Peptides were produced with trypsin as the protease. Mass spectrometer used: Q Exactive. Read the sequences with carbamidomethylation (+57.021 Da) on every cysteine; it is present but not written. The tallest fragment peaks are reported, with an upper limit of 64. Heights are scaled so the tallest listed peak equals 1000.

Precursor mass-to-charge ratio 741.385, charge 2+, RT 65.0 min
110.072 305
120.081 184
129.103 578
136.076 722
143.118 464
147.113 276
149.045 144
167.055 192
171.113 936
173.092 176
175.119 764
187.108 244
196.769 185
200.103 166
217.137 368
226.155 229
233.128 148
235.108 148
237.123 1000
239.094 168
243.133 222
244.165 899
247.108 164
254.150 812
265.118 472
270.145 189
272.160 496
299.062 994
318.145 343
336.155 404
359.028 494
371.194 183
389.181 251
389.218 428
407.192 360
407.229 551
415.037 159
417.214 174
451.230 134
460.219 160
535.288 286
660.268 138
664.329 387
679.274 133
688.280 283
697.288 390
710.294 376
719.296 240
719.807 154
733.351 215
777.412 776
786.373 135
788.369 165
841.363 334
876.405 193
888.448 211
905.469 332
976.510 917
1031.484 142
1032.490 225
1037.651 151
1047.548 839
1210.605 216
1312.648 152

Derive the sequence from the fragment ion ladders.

The precursor at m/z 741.385 with charge 2+ has a neutral mass of 1480.755 Da.

Beginning at water plus a proton (19.018), read the y ions from the C-terminus:
y1 147.113: +128.095 = K
y2 244.165: +97.052 = P
y3 407.229: +163.064 = Y
y4 535.288: +128.059 = Q
y5 664.329: +129.041 = E
y6 777.412: +113.083 = L/I
y7 905.469: +128.057 = Q
y8 976.510: +71.041 = A
y9 1047.548: +71.038 = A
y10 1210.605: +163.057 = Y
From: last y ion; to: whole peptide (MH+); difference: 271.16 = residues left unassigned

b ladder (N-terminus first), start = proton (1.007):
b2 171.113: +170.106 = a gap that fits A + V, or G + L/I (order open)
b3 272.160: +101.047 = T

What the steps support is [170.106]TYAAQLEQYPK; they leave the rest open. Any L could be I.

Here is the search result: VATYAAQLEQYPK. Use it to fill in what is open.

Gap 170.106 -> VA (170.106)
The peptide's calculated mass is 1480.756 Da.

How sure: firm
Labelled peaks:
129.103 y1-H2O
136.076 immonium Y
143.118 a2
147.113 y1
171.113 b2
173.092 int AT
200.103 int AQ
226.155 y2-H2O
235.108 int YA
237.123 int TY-CO
243.133 int LE
244.165 y2
247.108 int TY-H2O
254.150 b3-H2O
265.118 int TY
272.160 b3
318.145 int ATY-H2O
336.155 int ATY
371.194 int QLE
389.181 int QYP
389.218 y3-H2O
407.192 int ATYA
407.229 y3
417.214 b4-H2O
535.288 y4
664.329 y5
777.412 y6
888.448 y7-NH3
905.469 y7
976.510 y8
1047.548 y9
1210.605 y10